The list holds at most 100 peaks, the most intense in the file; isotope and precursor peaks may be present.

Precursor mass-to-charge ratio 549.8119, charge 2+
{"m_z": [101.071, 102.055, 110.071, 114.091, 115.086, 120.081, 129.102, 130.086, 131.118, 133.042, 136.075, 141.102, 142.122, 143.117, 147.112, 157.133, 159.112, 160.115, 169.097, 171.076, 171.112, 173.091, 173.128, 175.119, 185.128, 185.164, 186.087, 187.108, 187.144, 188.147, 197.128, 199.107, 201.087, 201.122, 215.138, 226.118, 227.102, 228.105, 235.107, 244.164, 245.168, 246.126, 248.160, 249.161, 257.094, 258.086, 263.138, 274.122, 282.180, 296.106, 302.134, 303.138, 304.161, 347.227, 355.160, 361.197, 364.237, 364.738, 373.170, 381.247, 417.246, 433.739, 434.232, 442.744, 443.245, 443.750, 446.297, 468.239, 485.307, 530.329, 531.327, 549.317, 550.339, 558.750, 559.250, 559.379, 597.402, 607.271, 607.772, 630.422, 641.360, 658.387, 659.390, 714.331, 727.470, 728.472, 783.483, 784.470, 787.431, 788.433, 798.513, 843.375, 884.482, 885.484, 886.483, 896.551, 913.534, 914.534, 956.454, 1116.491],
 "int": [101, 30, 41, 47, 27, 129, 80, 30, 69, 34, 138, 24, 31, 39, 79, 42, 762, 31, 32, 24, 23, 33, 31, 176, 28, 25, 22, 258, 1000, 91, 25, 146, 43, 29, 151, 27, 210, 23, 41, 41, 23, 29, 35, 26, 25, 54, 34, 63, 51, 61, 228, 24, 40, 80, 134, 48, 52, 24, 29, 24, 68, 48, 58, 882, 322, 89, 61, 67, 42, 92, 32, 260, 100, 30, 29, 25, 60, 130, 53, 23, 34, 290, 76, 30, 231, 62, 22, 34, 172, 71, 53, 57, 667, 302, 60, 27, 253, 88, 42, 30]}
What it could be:
- TIPEQLLER, 99%
Molecular formula: C48H83N13O16
Error: +1.1 ppm
Explained intensity: 52%
Bonds covered: 7 of 8
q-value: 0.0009
Neutral mass: 1097.609 Da
Cleavage: one end was not made by the enzyme
Explained peaks:
m/z 101.071: imm. Q
m/z 102.055: imm. E
m/z 175.119: y1
m/z 187.144: a2
m/z 188.147: a2 M+1
m/z 197.128: b2-18
m/z 199.107: internal PE-28
m/z 215.138: b2
m/z 227.102: internal PE
m/z 228.105: internal PE M+1
m/z 304.161: y2
m/z 355.160: internal PEQ
m/z 417.246: y3
m/z 433.739: y7-18(2+)
m/z 434.232: y7-17(2+)
m/z 442.744: y7(2+)
m/z 443.245: y7(2+) M+1
m/z 443.750: y7(2+) M+2
m/z 530.329: y4
m/z 641.360: y5-17
m/z 658.387: y5
m/z 659.390: y5 M+1
m/z 787.431: y6
m/z 788.433: y6 M+1
m/z 884.482: y7
m/z 885.484: y7 M+1
m/z 886.483: y7 M+2

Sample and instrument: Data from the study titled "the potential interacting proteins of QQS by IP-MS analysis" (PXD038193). Source organism: Arabidopsis thaliana. Conditions of this sample: material: anthers; time: flower stage 12-15; genotype: QQS overexpression (35S:QQS-GFP); extract: anti-GFP immunoprecipitation. Protease for the digest: trypsin. Instrument used: LTQ. Fragmentation used: HCD.